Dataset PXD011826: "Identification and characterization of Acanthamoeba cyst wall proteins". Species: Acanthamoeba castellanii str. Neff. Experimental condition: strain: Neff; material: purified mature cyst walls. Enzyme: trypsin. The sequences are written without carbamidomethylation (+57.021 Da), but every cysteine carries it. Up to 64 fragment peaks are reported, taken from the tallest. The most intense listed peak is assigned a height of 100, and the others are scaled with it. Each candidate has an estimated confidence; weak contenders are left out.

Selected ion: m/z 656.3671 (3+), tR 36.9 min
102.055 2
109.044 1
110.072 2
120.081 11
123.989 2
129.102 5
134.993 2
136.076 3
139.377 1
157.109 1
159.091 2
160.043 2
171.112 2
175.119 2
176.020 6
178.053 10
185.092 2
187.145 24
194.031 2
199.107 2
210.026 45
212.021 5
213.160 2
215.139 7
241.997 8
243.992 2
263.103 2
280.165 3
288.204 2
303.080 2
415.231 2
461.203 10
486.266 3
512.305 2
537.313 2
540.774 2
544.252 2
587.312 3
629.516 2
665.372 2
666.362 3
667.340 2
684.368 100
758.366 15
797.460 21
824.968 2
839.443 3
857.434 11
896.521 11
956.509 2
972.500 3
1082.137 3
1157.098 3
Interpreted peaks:
imm(F): 120.08
y_1-18: 129.10
int. PT-28: 171.11
int. PS: 185.09
a_2: 187.15
int. PT: 199.11
int. VI: 213.16
b_2: 215.14
int. FD: 263.10
y_4: 415.23
int. PTFD: 461.20
y_5: 486.27
b_5: 512.31
y_6: 587.31
y_7-18: 666.36
y_7-17: 667.34
y_7: 684.37
y_8: 797.46
y_9: 896.52
b_9: 972.50
Best match: TLPSLPTFDVVIPTANGPK, 0.99
Elemental formula: C91H147N21O27
Monoisotopic mass: 1966.0775 Da
Precursor error: +1.0 ppm
Explained intensity: 58%
Cleavages seen: 9 of 18
Species: Acanthamoeba castellanii
Residues the ladder does not order: T1-L2, P3-L5, P6-D9, N16-K19